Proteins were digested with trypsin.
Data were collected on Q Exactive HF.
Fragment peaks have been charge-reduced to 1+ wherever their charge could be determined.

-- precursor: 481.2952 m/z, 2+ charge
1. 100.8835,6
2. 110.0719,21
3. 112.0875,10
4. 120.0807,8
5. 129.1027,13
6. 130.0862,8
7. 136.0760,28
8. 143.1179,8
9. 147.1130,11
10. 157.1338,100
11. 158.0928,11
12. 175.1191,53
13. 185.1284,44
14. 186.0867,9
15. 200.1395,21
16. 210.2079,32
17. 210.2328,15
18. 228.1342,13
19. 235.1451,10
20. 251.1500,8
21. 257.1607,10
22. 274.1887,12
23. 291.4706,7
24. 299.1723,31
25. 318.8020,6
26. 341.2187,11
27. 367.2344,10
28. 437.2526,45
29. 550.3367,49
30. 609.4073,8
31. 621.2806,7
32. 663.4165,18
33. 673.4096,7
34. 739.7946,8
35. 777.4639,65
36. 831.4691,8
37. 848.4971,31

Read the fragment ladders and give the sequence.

The uncharged mass of the precursor at m/z 481.2952 (2+) is 960.576 Da.

y ions, from the C-terminus, starting at water plus a proton (19.018):
y1 175.1191: +156.1013 = R
y2 274.1887: +99.0696 = V
y3 437.2526: +163.0639 = Y
y4 550.3367: +113.0841 = L/I
y5 663.4165: +113.0798 = L/I
y6 777.4639: +114.0474 = N
y7 848.4971: +71.0332 = A
Gap from the last y ion to MH+: 113.09 = L/I

From the N-terminus, the b series, with one proton (1.007) as its origin:
b2 185.1284: +184.1211 = perhaps A + L/I (order unknown)
b3 299.1723: +114.0439 = N

Assigned peptide LANLLYVR, theoretical mass 960.576 Da. The masses do not tell L from I, so that choice is not read from the ladders.

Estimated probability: 99%
Fragment assignments: 175.1191 y1 +R, 274.1887 y2 +V, 437.2526 y3 +Y, 550.3367 y4 +L, 663.4165 y5 +L, 777.4639 y6 +N, 848.4971 y7 +A, 185.1284 b2 +LA, 299.1723 b3 +N, 158.0928 y1-17, 257.1607 y2-17, 831.4691 y7-17, 157.1338 a2, 186.0867 internal AN, 200.1395 internal NL-28, 228.1342 internal NL, 341.2187 internal NLL, 112.0875 Imm-R-17, 136.0760 Imm-Y